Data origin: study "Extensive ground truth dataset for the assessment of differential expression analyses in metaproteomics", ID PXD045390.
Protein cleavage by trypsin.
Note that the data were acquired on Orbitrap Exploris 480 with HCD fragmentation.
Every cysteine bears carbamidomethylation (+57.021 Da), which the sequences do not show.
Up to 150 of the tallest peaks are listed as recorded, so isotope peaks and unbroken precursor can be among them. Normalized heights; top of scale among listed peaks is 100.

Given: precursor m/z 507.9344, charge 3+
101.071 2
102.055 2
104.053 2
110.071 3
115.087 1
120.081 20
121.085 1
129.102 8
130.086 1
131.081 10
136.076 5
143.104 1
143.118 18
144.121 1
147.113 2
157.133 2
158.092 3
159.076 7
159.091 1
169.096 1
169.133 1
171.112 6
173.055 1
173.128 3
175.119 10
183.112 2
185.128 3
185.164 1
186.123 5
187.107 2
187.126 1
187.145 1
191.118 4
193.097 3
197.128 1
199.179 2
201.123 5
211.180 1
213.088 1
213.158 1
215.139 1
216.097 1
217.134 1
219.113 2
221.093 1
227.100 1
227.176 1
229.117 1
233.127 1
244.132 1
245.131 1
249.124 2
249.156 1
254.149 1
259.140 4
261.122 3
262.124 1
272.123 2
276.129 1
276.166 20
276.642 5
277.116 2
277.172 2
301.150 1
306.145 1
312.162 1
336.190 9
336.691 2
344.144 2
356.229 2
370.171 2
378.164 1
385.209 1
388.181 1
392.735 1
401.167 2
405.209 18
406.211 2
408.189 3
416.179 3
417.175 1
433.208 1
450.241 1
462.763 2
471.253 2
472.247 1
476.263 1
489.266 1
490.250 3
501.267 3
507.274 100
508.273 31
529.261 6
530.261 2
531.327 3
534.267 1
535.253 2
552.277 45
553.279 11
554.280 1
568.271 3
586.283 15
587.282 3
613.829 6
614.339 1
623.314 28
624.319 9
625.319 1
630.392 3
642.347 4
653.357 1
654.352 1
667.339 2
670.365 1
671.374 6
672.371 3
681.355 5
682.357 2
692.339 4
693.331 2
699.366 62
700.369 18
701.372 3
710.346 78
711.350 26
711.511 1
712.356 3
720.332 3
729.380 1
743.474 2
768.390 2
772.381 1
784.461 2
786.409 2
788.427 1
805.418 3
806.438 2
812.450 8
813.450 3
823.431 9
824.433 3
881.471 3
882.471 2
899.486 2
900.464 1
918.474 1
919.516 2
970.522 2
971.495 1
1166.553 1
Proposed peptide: GLGKDDILSAFETR (prob. 0.99)
PTMs: none
Calculated monoisotopic mass: 1520.7835 Da
Mass error: -1.4 ppm
Cleavages seen: 11 of 13
Fragment assignments: {"710.346": "y(6)", "699.366": "b(7)", "552.277": "y(4)", "623.314": "y(5)", "711.350": "y(6) iso1", "276.166": "y(2)", "120.081": "immonium F", "143.118": "a(2)", "405.209": "y(3)", "700.369": "b(7) iso1", "586.283": "b(6)", "553.279": "y(4) iso1", "131.081": "int(SA-CO)", "175.119": "y(1)", "624.319": "y(5) iso1", "823.431": "y(7)", "812.450": "b(8)", "159.076": "int(SA)", "671.374": "a(7)", "171.112": "b(2)", "186.123": "int(GK)", "201.123": "int(LS)", "681.355": "b(7)-H2O", "276.642": "y(4)^2+", "191.118": "int(AF-CO)", "692.339": "y(6)-H2O", "259.140": "y(2)-NH3", "824.433": "y(7) iso1", "587.282": "b(6) iso1", "805.418": "y(7)-H2O", "881.471": "b(9)-H2O", "712.356": "y(6) iso2", "173.128": "int(LS-CO)", "813.450": "b(8) iso1", "158.092": "y(1)-NH3", "701.372": "b(7) iso2", "416.179": "int(GKDD)", "568.271": "b(6)-H2O", "102.055": "immonium E", "406.211": "y(3) iso1", "899.486": "b(9)", "199.179": "int(IL-CO)", "970.522": "b(10)", "344.144": "int(DDI)", "249.124": "int(FE-CO)", "183.112": "int(LS-H2O)", "471.253": "b(5)", "882.471": "b(9)-H2O iso1", "356.229": "b(4)", "277.116": "int(FE)", "277.172": "y(2) iso1", "682.357": "b(7)-H2O iso1", "667.339": "y(12)-H2O^2+", "535.253": "y(4)-NH3", "219.113": "int(AF)", "554.280": "y(4) iso2", "388.181": "y(3)-NH3", "312.162": "y(5)^2+", "306.145": "int(SAF)", "229.117": "int(DI)", "301.150": "int(GKD)", "450.241": "b(9)^2+", "625.319": "y(5) iso2", "121.085": "immonium F iso1", "144.121": "a(2) iso1", "534.267": "y(4)-H2O", "227.176": "int(IL)", "187.126": "int(GK) iso1", "378.164": "int(FET)"}